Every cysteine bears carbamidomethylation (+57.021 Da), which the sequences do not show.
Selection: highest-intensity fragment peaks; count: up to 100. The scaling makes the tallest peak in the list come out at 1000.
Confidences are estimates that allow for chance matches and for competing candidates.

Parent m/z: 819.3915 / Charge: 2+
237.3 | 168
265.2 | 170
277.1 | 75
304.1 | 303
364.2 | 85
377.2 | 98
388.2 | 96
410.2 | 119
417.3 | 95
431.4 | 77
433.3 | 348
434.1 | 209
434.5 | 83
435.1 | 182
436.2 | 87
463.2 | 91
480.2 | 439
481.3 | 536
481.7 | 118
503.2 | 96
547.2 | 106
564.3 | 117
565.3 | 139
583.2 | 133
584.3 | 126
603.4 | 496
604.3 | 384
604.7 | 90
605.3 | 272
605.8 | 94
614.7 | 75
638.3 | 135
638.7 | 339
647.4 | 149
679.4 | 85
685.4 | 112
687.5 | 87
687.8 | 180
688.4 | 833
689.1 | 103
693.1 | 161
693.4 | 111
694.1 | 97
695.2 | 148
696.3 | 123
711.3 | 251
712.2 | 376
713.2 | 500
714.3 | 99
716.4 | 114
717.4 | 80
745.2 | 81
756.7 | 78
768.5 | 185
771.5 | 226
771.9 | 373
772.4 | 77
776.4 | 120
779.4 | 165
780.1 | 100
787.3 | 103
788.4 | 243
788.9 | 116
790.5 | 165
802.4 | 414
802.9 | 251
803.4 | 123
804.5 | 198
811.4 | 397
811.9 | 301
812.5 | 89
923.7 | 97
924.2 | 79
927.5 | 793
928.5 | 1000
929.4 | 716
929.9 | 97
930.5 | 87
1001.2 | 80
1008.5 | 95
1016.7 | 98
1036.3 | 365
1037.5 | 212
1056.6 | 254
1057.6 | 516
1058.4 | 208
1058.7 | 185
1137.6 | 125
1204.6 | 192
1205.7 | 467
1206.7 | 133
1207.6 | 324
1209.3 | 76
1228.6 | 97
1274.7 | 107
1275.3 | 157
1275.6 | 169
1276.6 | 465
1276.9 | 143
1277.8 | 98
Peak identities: 304.1 y2 +ER; 433.3 y3 +E; 603.4 y5 +GL; 716.4 y6 +L; 927.5 y8 +PN; 1056.6 y9 +E; 1274.7 y11 +AM[+15.9949]; 687.5 y12++ +V; 265.2 b2 +TY; 364.2 b3 +V; 711.3 b6 +AM[+15.9949]E; 1205.7 b11; 417.3 b4-H2O; 564.3 b5-H2O; 693.4 b6-H2O; 790.5 b7-H2O; 1206.7 b11 isotope
Peptide: TYVAM[+15.9949]EPNLGLEER
Assignment confidence: 0.99
Not ruled out: nothing close
Modifications: oxidation on M5 | Chemical formula: C70H112N18O25S | Theoretical neutral mass: 1636.7767 Da | Intensity explained: 20% | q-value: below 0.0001 | Protein match: 14-3-3 domain-containing protein (AB1Y20_000121, A0AB34K6X7) | Species: Prymnesium parvum | Observed mass: 1636.768 Da | Residues whose order the peaks leave open: T1-Y2, A4-M5, P7-N8, G10-L11, E13-R14

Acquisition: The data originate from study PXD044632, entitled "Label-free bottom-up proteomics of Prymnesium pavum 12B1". Organism of origin: Prymnesium parvum. Sample conditions: strain: 12B1; material: lyophilized cell pellet; extract: tryptic peptides (urea/SDS lysate). Cleavage enzyme: trypsin. Instrument: Orbitrap Fusion (fragmentation by CID). Low-resolution MS/MS; allow 0.5 m/z on fragment masses.